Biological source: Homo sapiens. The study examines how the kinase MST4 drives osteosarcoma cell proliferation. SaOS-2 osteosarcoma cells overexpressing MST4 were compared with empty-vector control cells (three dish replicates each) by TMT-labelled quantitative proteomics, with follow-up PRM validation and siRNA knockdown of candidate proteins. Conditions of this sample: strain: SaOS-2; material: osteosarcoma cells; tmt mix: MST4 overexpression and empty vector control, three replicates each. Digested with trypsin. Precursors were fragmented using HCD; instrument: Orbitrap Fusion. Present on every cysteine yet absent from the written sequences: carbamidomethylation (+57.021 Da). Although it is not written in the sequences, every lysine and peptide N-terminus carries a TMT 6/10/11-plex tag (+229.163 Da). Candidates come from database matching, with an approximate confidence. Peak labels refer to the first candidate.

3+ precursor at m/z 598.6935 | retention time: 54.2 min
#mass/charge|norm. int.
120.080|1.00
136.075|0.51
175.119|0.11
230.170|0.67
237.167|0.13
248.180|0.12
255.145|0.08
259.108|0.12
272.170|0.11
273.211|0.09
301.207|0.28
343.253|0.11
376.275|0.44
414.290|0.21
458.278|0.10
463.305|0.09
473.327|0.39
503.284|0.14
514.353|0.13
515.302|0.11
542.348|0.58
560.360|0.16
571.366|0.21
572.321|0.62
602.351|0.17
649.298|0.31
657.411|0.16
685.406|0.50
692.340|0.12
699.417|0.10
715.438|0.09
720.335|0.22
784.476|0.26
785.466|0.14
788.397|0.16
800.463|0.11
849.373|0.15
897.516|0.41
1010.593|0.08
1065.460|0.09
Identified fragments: 175.119 y(1) | 230.170 tag ion | 255.145 y(2)-NH3 | 272.170 y(2) | 458.278 b(2) | 571.366 y(5) | 572.321 b(3) | 657.411 a(4) | 685.406 b(4) | 699.417 y(6) | 784.476 b(5) | 800.463 y(7) | 897.516 y(8) | 1010.593 y(9)
Peptide call: EVNIVLPTQSIVPR
ID confidence: almost certain
Other candidates: -
Elemental formula: C78[13C]4H141N20[15N]O23
Precursor error: -1.5 ppm
Intensity explained: 37%
Backbone bonds with an ion: 10 of 13
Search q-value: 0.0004
Protein match: Nitric oxide-associated protein 1 (NOA1, Q8NC60)
Residues: 514-527
Observed mass: 1793.059 Da
Order taken from the database: E1-V2, S10-V12